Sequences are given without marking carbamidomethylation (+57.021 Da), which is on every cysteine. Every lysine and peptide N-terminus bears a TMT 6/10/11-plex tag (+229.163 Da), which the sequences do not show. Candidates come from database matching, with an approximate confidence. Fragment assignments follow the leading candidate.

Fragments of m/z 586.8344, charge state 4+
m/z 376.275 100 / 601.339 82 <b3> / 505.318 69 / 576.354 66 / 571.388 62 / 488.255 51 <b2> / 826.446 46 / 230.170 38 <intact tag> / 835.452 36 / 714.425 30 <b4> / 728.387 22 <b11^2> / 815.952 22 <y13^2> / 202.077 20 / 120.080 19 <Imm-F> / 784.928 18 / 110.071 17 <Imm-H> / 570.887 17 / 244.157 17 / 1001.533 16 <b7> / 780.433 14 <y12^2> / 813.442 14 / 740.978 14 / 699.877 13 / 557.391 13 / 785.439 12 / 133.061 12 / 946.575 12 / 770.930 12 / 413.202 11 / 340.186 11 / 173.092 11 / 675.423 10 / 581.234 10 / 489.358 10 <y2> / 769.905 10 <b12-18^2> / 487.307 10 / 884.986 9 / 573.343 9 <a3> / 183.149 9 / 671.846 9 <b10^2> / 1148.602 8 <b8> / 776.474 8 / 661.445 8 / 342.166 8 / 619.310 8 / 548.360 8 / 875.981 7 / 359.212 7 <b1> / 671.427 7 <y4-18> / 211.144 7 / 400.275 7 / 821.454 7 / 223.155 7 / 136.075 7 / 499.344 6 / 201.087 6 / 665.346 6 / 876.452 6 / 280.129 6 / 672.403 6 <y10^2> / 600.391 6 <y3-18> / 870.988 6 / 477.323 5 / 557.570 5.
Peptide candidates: {"EELLATDFHGITVAEKL": "99%"}
Modified residues: only the fixed ones
Intensity explained: 33%
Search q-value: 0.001
Measured neutral mass: 2343.308 Da
Residues whose order the peaks leave open: T6-D7, H9-G10, T12-E15, K16-L17

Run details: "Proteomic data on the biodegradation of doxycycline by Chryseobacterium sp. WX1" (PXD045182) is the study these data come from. The biological source of the sample is Chryseobacterium sp. P567. Sample conditions: strain: WX1; material: cells; time: 24 h; medium: doxycycline degradation medium. Enzyme: trypsin. Spectra were acquired by HCD fragmentation; the instrument was Orbitrap Exploris 480.